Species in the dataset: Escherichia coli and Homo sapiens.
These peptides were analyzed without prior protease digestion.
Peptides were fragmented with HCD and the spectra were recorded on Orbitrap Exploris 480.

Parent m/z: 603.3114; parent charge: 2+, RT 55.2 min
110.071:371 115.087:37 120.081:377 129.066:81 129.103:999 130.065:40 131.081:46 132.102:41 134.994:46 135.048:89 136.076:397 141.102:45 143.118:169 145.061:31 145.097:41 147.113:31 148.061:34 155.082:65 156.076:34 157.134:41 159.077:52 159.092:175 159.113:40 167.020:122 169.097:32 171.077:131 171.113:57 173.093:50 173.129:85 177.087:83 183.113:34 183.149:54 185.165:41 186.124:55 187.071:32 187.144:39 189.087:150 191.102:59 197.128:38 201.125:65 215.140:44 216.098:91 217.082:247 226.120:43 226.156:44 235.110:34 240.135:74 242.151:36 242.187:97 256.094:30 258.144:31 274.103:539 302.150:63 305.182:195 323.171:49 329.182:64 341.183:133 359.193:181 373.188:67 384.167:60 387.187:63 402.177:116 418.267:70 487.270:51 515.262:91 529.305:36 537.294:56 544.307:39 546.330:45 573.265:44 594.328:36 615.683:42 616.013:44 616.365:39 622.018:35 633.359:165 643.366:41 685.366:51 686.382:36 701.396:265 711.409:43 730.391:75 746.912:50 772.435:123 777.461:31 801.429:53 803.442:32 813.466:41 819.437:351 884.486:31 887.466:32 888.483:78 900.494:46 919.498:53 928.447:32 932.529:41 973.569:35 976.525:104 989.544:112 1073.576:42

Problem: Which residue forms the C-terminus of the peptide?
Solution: A, that is, alanine.

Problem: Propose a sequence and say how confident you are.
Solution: TDGIWSQIKSA
P(correct): 99%

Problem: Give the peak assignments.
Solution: 274.10 = b3 | 819.44 = y7 | 217.08 = b2 | 305.18 = y3 | 359.19 = a4 | 159.09 = immonium W | 633.36 = y6 | 189.09 = a2 | 402.18 = int(WSQ) | 989.54 = y9 | 515.26 = int(IWSQ) | 177.09 = y2 | 418.27 = y4 | 329.18 = int(SQI) | 387.19 = b4 | 384.17 = int(WSQ-H2O) | 801.43 = y7-H2O | 159.08 = y2-H2O | 546.33 = y5 | 573.27 = b5 | 932.53 = y8 | 529.31 = y5-NH3 | 256.09 = b3-H2O